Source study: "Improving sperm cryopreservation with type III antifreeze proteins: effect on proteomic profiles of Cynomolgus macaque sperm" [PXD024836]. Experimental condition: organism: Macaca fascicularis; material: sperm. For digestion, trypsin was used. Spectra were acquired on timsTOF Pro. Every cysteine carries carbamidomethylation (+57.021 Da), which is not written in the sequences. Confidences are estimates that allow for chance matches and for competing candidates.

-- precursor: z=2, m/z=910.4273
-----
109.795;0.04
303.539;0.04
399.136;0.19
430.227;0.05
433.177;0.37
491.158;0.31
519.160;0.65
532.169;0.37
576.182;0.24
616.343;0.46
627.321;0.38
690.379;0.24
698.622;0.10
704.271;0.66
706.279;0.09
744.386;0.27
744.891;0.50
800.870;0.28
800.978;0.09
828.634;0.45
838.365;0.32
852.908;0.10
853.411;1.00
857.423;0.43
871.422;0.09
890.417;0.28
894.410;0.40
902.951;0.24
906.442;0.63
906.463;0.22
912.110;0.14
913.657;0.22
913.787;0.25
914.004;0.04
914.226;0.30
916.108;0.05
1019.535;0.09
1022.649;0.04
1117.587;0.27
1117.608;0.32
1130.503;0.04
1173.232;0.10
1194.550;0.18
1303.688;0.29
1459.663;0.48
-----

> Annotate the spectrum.
519.160 (b(4)); 576.182 (b(5)); 690.379 (y(6)); 704.271 (b(6)); 744.386 (y(13)(2+)); 852.908 (y(15)(2+)); 906.463 (y(8)); 1019.535 (y(9)); 1130.503 (b(10)); 1459.663 (b(13))

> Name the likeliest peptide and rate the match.
DCGWGKPISESLESVR
Chance of being right: 99%
Lower-ranked matches: none found